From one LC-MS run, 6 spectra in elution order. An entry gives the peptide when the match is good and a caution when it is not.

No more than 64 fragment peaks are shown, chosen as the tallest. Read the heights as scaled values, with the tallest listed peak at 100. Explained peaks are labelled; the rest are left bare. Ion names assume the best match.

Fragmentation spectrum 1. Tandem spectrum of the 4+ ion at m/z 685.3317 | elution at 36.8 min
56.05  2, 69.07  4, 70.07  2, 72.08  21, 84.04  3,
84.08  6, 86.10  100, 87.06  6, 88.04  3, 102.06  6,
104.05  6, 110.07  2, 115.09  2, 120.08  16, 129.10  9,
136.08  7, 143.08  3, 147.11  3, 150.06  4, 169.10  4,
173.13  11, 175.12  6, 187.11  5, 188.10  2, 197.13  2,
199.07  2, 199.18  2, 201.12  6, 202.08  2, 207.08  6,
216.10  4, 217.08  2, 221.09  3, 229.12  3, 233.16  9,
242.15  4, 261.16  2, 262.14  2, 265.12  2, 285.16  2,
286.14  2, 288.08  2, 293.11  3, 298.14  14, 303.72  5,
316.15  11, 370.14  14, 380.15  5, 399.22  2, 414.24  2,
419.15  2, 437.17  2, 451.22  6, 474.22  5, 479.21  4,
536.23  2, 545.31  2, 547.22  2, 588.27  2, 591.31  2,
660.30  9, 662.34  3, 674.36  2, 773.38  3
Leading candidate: unknown
Measured neutral mass: 2737.298 Da

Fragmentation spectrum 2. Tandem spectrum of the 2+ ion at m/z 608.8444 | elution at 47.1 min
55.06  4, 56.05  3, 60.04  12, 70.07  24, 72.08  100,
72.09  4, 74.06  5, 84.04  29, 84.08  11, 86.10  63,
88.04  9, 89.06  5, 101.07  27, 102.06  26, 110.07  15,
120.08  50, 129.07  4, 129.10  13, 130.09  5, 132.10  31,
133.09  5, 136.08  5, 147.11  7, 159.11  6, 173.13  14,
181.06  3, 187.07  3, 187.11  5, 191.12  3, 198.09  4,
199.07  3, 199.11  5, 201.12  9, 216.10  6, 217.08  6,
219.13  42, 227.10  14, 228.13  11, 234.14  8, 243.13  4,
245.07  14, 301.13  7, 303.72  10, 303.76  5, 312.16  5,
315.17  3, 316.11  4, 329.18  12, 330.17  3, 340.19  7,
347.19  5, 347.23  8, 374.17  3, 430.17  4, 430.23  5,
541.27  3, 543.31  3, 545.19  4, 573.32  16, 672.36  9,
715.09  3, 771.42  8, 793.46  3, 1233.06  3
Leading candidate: unassigned
Measured neutral mass: 1215.674 Da

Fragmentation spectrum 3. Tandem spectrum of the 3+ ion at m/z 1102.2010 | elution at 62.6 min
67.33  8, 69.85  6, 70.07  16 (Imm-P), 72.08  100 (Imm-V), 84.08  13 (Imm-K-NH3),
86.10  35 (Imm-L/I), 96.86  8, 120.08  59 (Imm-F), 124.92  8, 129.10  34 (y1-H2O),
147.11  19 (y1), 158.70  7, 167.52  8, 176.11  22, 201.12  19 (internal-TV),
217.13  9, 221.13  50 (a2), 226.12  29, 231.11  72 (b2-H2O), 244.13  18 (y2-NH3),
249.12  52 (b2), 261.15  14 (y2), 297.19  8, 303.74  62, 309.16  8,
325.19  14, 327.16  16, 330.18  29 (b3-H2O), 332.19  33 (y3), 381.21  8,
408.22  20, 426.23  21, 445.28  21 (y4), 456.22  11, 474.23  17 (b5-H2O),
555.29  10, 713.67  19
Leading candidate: FTVGSVTYPFTDQDSDGKVNDSLASDLLANK (60%)
Measured neutral mass: 3303.581 Da

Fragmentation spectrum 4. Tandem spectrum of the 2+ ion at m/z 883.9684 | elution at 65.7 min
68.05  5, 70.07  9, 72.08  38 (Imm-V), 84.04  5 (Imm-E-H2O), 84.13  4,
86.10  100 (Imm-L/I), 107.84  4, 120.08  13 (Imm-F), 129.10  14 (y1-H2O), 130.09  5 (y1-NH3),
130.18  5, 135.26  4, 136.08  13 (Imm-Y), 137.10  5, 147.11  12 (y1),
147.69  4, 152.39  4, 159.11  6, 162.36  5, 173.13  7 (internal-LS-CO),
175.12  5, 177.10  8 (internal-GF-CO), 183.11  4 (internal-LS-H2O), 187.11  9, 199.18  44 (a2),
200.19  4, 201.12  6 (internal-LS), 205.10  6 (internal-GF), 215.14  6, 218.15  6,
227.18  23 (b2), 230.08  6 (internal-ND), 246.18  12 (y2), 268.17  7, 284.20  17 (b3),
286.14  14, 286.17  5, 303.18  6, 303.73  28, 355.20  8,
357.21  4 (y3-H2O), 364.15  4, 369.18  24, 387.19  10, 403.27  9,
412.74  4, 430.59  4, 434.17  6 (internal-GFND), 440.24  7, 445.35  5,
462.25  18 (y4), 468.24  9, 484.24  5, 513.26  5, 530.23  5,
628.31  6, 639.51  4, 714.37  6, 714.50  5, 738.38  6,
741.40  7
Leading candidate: LLGFNDLGQAYLSEVK (75%)
Measured neutral mass: 1765.922 Da
Probable second peptide in the scan: DGLTVMEMFISTHGAR/2 at m/z 882.92, with y1 175.12, b3 286.14, y3 303.18, b4 387.19, y6 628.31, y7 741.40

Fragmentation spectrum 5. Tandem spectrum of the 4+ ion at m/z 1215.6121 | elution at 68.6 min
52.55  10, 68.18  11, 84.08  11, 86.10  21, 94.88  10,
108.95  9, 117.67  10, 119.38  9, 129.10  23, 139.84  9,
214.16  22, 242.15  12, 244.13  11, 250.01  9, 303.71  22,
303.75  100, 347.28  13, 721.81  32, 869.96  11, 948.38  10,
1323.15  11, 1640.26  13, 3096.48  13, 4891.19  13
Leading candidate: not identified
Measured neutral mass: 4858.419 Da

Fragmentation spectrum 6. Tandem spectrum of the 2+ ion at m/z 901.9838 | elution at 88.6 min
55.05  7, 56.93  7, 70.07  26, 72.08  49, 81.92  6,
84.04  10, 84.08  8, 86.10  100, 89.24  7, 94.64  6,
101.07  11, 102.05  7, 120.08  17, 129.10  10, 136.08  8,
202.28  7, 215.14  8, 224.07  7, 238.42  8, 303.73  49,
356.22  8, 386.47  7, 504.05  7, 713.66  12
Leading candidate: no peptide assigned
Measured neutral mass: 1801.953 Da

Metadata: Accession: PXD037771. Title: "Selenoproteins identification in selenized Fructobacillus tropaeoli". The specimen is from Fructobacillus tropaeoli. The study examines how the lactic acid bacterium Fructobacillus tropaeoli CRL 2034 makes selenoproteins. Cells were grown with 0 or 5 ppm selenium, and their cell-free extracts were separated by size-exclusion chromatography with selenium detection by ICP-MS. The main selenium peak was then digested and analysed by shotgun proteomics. The sample: strain: CRL 2034; material: cell-free extract; medium: MRSf; time: 24 h growth; extract: size-exclusion chromatography selenium peak fraction, trypsin digest. Digestion: trypsin. Spectra were acquired by HCD fragmentation; the instrument was Q Exactive HF.